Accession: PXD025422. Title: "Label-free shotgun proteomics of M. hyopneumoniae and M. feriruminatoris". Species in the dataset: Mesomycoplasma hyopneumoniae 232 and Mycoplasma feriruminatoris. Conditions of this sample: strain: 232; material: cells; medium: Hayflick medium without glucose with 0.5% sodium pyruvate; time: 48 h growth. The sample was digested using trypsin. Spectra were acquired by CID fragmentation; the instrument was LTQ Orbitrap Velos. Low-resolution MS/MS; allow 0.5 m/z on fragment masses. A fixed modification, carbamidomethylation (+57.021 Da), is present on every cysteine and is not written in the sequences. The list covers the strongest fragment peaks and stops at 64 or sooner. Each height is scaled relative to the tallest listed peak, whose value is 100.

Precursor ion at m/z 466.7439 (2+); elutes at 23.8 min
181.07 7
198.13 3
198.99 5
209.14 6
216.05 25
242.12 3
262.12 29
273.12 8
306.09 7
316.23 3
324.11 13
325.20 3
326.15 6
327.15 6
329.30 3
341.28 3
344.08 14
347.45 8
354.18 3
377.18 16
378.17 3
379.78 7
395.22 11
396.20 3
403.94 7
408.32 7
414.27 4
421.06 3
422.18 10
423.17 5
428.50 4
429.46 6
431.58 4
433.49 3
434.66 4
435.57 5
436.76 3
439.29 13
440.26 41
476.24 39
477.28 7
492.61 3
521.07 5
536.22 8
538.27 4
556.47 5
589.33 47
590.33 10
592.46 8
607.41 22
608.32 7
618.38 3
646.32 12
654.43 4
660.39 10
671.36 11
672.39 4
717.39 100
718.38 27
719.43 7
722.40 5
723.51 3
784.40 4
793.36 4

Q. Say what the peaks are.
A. 198.13 (b2-H2O) | 198.99 (b2-NH3) | 216.05 (b2) | 262.12 (y2) | 273.12 (b3) | 326.15 (b4-H2O) | 327.15 (b4-NH3) | 344.08 (b4) | 377.18 (y3) | 378.17 (y3+i) | 439.29 (b5-H2O) | 440.26 (b5-NH3) | 476.24 (y4) | 477.28 (y4+i) | 538.27 (b6-H2O) | 589.33 (y5) | 590.33 (y5+i) | 660.39 (y6) | 671.36 (b7) | 672.39 (b7+i) | 717.39 (y7) | 718.38 (y7+i)

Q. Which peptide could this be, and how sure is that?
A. SQGAIVDSR 0.99

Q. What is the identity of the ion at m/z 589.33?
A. Identity of m/z 589.33: y5 - the last 5 residues (IVDSR), charge 1+.

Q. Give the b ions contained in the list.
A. b2, b3, b4 and b7.

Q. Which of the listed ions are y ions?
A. y2, y3, y4, y5, y6 and y7.

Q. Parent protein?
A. DNA polymerase III PolC-type (polC, Q600A7, Mesomycoplasma hyopneumoniae), residues 887 to 895.